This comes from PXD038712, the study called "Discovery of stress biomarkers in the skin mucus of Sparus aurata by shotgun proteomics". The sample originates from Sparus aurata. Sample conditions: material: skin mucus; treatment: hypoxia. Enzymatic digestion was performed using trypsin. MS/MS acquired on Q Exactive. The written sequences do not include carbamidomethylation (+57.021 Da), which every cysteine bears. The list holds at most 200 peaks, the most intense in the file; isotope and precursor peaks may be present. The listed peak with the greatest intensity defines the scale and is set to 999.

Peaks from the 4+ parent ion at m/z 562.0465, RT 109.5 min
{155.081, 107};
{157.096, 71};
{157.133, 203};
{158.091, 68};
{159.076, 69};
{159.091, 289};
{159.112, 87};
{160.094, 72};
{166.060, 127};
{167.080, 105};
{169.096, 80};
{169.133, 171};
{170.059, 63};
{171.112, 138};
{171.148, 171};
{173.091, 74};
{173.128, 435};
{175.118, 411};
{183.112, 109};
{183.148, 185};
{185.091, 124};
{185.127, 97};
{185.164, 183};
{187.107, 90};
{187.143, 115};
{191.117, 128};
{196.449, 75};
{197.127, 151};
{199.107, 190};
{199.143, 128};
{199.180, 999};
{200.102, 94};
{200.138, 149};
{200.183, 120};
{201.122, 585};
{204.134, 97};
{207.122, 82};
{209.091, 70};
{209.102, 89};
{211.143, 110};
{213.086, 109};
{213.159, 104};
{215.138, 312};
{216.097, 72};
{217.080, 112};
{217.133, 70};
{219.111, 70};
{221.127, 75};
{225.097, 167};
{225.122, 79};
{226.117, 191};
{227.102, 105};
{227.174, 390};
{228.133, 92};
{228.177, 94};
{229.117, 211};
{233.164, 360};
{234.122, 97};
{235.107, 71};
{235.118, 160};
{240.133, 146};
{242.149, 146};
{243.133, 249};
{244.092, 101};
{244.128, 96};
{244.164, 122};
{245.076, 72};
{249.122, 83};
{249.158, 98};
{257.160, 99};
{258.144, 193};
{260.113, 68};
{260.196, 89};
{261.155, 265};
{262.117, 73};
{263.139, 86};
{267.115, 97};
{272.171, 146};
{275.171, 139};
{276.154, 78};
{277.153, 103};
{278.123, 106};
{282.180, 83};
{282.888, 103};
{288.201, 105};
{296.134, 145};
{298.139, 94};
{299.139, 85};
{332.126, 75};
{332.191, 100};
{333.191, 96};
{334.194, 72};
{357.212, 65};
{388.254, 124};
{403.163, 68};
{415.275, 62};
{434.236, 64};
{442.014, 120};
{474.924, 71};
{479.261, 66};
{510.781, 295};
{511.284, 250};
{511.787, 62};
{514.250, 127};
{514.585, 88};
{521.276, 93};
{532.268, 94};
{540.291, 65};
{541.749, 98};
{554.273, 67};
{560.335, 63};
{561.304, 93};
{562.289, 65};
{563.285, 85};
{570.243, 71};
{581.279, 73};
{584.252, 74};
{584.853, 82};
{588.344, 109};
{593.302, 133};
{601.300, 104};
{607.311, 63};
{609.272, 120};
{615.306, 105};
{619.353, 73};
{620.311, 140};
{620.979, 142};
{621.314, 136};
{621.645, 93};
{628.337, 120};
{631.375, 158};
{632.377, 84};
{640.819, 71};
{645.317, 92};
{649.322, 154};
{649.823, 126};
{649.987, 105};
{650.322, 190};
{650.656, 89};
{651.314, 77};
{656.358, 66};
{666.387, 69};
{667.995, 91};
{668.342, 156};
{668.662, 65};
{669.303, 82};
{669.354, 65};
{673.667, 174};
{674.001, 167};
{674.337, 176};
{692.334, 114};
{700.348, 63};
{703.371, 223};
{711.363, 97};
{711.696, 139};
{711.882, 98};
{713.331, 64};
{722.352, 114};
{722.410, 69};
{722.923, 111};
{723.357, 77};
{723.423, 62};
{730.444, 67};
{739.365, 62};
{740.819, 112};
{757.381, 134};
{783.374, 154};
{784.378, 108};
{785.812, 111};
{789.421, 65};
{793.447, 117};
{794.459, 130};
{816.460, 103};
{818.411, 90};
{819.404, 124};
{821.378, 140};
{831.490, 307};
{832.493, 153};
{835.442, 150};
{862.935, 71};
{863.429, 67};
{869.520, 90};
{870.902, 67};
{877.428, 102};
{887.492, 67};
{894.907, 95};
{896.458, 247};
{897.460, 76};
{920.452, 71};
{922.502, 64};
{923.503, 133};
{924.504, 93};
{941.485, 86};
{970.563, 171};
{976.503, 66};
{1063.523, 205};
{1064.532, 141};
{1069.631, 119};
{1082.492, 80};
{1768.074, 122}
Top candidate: LIASHAQNLPHSVFHNFANK - high
Modifications: none; Elemental formula: C102H153N31O27; Precursor mass error: +0.7 ppm; Intensity explained: 21%; Cleavages seen: 15 of 19; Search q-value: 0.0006; Protein's organism: Sparus aurata; Order taken from the database: H5-N8, P10-H11
What each peak is: 199.18 is a2; 200.18 is a2 iso1; 227.17 is b2; 228.18 is b2 iso1; 240.13 is y4²⁺; 244.13 is y6³⁺; 261.16 is y2; 332.19 is y3; 479.26 is y4; 532.27 is y9²⁺; 593.30 is y5; 620.98 is y16³⁺; 621.31 is y16³⁺ iso1; 621.65 is y16³⁺ iso2; 649.32 is y11²⁺; 649.82 is y11²⁺ iso1; 649.99 is y17³⁺; 650.32 is y17³⁺ iso1; 650.66 is y17³⁺ iso2; 673.67 is y18³⁺; 674.00 is y18³⁺ iso1; 674.34 is y18³⁺ iso2; 700.35 is b19³⁺; 711.36 is y19³⁺; 711.70 is y19³⁺ iso1; 713.33 is y6-NH3; 818.41 is b8-NH3; 835.44 is b8; 877.43 is y7; 976.50 is y8; 1063.52 is y9; 1064.53 is y9 iso1
Likely also present: LSVLDQPVTVATAIQK [z=3] - 201.12 is b2; 275.17 is y2; 388.25 is y3; 560.34 is y5; 631.38 is y6; 656.36 is b6; 730.44 is y7; 831.49 is y8